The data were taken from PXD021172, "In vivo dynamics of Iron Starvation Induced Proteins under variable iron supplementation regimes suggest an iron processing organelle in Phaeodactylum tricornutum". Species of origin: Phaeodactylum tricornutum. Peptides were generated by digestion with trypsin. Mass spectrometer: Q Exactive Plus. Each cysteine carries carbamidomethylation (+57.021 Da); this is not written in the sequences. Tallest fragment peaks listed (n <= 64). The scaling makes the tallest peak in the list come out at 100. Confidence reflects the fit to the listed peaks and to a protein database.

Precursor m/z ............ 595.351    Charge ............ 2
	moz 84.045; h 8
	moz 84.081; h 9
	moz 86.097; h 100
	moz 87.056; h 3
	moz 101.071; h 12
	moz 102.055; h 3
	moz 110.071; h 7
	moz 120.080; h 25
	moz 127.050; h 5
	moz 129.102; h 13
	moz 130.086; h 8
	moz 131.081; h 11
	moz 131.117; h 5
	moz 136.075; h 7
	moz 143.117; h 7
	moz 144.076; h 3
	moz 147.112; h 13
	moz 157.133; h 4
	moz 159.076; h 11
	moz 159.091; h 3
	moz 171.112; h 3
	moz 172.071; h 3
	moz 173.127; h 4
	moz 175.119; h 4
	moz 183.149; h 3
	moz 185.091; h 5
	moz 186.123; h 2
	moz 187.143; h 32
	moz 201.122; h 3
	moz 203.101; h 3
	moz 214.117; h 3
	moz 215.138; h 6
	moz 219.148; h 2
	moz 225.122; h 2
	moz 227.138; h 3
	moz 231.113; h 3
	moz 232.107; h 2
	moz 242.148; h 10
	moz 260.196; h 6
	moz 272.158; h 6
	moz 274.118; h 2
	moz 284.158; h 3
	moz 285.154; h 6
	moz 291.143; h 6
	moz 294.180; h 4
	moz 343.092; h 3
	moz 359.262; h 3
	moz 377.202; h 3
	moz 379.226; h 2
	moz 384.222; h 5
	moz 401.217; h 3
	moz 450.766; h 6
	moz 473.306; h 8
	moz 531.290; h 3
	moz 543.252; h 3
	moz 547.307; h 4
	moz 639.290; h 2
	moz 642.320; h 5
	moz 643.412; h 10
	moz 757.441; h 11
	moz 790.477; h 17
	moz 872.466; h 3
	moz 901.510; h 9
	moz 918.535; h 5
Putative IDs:
#1 SAIQFGINVLK	99%
Chemical formula: C55H92N14O15 | Matched intensity: 64% | Bond coverage: 8 of 10
Assigned peaks: 147.112 [y1] | 260.196 [y2] | 359.262 [y3] | 473.306 [y4] | 643.412 [y6] | 790.477 [y7] | 918.535 [y8] | 159.076 [b2] | 272.158 [b3] | 129.102 [y1-H2O] | 130.086 [y1-NH3] | 901.510 [y8-NH3] | 131.081 [a2] | 143.117 [internal GI-CO] | 171.112 [internal GI] | 186.123 [internal NV-CO] | 214.117 [internal NV] | 242.148 [internal IQ] | 285.154 [internal GIN] | 384.222 [internal GINV] | 84.045 [immonium Q-NH3] | 84.081 [immonium K-NH3] | 86.097 [immonium L/I] | 87.056 [immonium N] | 101.071 [immonium Q] | 120.080 [immonium F]